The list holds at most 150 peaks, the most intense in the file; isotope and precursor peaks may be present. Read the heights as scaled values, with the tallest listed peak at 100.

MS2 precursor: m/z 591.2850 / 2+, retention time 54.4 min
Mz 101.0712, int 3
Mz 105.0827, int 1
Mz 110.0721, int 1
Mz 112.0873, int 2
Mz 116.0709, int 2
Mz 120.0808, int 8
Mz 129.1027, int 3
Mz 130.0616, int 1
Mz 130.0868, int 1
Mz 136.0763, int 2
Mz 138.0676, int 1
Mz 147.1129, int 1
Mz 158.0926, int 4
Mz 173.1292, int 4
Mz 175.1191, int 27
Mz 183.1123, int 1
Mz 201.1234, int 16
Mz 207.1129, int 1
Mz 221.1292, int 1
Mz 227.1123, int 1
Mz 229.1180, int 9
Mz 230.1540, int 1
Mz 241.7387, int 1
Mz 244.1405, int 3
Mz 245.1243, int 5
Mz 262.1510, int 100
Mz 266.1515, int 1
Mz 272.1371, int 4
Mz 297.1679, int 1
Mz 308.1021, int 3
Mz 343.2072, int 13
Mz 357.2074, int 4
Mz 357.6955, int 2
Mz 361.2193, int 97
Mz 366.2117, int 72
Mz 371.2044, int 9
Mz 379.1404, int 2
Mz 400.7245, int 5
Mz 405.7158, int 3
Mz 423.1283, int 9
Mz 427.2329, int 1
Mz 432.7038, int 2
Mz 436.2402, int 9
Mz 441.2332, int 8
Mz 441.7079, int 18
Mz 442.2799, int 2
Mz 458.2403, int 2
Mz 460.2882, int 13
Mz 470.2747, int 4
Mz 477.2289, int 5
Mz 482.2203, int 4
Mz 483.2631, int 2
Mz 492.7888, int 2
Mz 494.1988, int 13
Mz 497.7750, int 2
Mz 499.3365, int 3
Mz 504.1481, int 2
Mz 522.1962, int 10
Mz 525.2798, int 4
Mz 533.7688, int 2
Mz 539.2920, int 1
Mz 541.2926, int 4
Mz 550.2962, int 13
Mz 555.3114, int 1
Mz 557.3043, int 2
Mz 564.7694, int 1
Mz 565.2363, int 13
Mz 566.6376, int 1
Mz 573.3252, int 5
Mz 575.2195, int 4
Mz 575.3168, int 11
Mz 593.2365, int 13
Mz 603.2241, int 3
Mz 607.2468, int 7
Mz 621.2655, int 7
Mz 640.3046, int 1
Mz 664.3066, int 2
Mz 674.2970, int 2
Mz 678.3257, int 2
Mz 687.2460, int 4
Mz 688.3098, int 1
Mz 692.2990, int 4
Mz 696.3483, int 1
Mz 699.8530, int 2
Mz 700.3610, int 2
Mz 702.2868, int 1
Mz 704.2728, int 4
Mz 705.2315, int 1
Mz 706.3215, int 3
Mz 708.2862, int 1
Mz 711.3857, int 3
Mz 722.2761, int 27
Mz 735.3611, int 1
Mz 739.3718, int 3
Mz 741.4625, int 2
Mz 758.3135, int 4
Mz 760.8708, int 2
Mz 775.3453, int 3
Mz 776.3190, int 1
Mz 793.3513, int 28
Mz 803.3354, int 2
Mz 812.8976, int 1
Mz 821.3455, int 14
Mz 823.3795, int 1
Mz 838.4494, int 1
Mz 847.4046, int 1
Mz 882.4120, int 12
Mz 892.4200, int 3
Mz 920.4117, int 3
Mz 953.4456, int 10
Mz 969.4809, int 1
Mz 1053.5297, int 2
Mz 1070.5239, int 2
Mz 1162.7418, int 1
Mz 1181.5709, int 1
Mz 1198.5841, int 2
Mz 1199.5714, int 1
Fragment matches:
- immonium R-NH3, 112.09
- y1-NH3, 158.09
- y1, 175.12
- a2, 201.12
- b2, 229.12
- y2-H2O, 244.14
- y2-NH3, 245.12
- y2, 262.15
- RD internal, 272.14
- C[Trioxidation]R internal, 308.10
- y3-H2O, 343.21
- y6-H2O++, 357.21
- y6-NH3++, 357.70
- y3, 361.22
- y6++, 366.21
- RDV internal, 371.20
- AC[Trioxidation]R internal, 379.14
- C[Trioxidation]RD internal, 423.13
- y7-H2O++, 432.70
- y7++, 441.71
- y4-H2O, 442.28
- y4, 460.29
- RDVV internal, 470.27
- y8++, 477.23
- C[Trioxidation]RDV internal, 522.20
- y9++, 533.77
- y5-H2O, 557.30
- y5, 575.32
- b5, 607.25
- b6-H2O, 704.27
- b6, 722.28
- a7, 793.35
- b7-H2O, 803.34
- b7, 821.35
- y7, 882.41
- a8, 892.42
- b8, 920.41
- y8, 953.45
Putative peptide: DLAC[Trioxidation]RDVVSR
Reliability: 90%
Also possible: none found
Theoretical neutral mass: 1180.5506 Da
Error: +4.1 ppm
Protein match: Succinate dehydrogenase [ubiquinone] flavoprotein subunit, mitochondrial (SDH1, Q00711)
Species: Saccharomyces cerevisiae
Precursor neutral mass: 1180.555 Da
Order not shown by the fragments: none

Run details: Origin (species): Saccharomyces cerevisiae. Recorded for this sample: material: mitochondria. Protein cleavage by trypsin. Instrument used: Orbitrap Exploris 480.